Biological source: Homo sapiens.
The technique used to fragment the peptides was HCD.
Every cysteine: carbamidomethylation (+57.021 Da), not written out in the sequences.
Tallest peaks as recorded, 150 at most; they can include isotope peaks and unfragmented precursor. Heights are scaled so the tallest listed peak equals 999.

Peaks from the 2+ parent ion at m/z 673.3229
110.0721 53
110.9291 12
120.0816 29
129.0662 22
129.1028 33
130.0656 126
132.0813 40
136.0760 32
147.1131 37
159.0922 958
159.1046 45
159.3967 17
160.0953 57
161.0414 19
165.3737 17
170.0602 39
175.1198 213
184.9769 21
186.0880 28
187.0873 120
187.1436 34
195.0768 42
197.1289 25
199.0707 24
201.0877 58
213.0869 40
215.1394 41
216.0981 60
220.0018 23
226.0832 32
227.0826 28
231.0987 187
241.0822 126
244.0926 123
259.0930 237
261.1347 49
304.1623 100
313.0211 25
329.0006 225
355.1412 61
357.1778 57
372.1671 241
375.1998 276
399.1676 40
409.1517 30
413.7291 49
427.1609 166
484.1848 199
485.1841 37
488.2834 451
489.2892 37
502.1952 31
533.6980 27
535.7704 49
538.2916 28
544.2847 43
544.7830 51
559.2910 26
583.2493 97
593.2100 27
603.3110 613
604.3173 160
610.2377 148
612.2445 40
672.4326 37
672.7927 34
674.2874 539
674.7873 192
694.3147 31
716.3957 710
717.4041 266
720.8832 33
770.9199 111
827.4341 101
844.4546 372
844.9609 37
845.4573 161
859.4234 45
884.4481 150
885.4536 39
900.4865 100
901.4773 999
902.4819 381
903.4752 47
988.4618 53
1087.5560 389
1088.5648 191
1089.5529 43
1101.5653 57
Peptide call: EEWGQLDLAQ[+0.9840]R (firm, 99%)
Mods: deamidation on Q10
Formula: C58H88N16O21
Precursor mass error: +0.2 ppm
Matched intensity: 72%
Bond coverage: 9 of 10
Observed mass: 1344.631 Da
Order taken from the database: none
What each peak is: 159.09 is immonium W; 160.10 is immonium W+i; 175.12 is y1; 186.09 is int GQ; 201.09 is int AQ[+0.9840]; 231.10 is a2; 241.08 is b2-H2O; 259.09 is b2; 304.16 is y2; 357.18 is int QLD; 372.17 is int WGQ; 375.20 is y3; 413.73 is y7-H2O^2; 427.16 is b3-H2O; 484.18 is b4-H2O; 485.18 is b4-H2O+i; 488.28 is y4; 489.29 is y4+i; 502.20 is b4; 535.77 is y9-NH3^2; 544.28 is y9^2; 544.78 is y9^2+i; 603.31 is y5; 604.32 is y5+i; 612.24 is b5-H2O; 716.40 is y6; 717.40 is y6+i; 827.43 is y7-NH3; 844.45 is y7; 845.46 is y7+i; 884.45 is y8-NH3; 885.45 is y8-NH3+i; 901.48 is y8; 902.48 is y8+i; 1087.56 is y9; 1088.56 is y9+i